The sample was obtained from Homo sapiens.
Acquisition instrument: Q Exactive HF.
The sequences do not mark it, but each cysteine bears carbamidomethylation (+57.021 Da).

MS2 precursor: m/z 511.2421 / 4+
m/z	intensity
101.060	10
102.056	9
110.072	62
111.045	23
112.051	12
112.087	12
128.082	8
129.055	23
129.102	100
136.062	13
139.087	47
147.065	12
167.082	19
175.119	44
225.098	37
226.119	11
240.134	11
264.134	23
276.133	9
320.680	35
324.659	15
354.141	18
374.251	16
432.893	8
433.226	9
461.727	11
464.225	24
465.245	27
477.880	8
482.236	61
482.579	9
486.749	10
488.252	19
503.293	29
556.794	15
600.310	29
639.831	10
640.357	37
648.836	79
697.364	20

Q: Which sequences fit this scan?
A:
* HSEKS(ph)PPSTENKHEAKR - 98%

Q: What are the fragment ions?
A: 175.119 y1; 374.251 y3; 503.293 y4; 640.357 y5; 320.680 y5^2+; 556.794 y9^2+; 600.310 y10^2+; 648.836 y11^2+; 432.893 y11^3+; 697.364 y12^2+; 465.245 y12^3+; 225.098 b2; 354.141 b3; 482.236 b4; 639.831 y11-H2O^2+; 464.225 b4-H2O; 276.133 b5-H3PO4^2+; 324.659 b6-H3PO4^2+; 486.749 precursor-H3PO4^4+; 102.056 E immonium; 110.072 H immonium; 112.087 R-NH3 immonium; 433.226 y11^3+ isotope

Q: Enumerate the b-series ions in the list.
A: b2, b3 and b4.

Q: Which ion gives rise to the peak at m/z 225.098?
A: Ion: b2. m/z: 225.098. Corresponds to the first 2 residues (HS), charge 1+.